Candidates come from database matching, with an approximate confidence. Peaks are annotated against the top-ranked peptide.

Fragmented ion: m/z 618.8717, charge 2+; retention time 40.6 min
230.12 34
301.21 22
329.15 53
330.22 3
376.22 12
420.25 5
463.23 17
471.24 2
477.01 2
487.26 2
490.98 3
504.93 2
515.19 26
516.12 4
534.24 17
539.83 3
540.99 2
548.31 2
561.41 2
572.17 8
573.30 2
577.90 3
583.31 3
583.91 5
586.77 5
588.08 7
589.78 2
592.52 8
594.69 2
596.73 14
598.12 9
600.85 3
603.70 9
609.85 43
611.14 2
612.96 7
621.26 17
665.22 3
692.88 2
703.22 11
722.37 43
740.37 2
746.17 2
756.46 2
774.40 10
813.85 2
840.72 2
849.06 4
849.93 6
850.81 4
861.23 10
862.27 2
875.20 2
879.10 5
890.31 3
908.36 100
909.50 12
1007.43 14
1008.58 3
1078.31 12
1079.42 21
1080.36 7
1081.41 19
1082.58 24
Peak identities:
| m/z | ion |
|---|---|
| 376.22 | y1 +K[+229.1629] |
| 463.23 | y2 +S |
| 534.24 | y3 +A |
| 621.26 | y4 +S |
| 722.37 | y5 +T |
| 908.36 | y6 +W |
| 329.15 | b1 +[+229.1629]-V |
| 515.19 | b2 +W |
| 703.22 | b4 +TS |
| 774.40 | b5 +A |
| 861.23 | b6 +S |
| 890.31 | y6-H2O |
| 598.12 | b3-H2O |
| 301.21 | a1 |
| 487.26 | a2 |
| 609.85 | precursor-H2O^2 |
| 516.12 | b2 M+1 |
| 862.27 | b6 M+1 |
| 909.50 | y6 M+1 |
Leading candidate: [+229.1629]-VWTSASK[+229.1629] (secure, 99%)
Elemental formula: C51[13C]8H95N11[15N]2O15
Calculated monoisotopic mass: 1235.7280 Da
Precursor mass error: +0.7 ppm
Backbone bonds with an ion: 6 of 6
Taxon: Mus musculus
Observed mass: 1235.729 Da

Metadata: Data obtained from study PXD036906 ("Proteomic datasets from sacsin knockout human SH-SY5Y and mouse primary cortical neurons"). Taxonomy: Mus musculus. Cleavage enzyme: trypsin. MS2 fragmentation method: CID. Expect fragment mass errors of up to 0.5 m/z.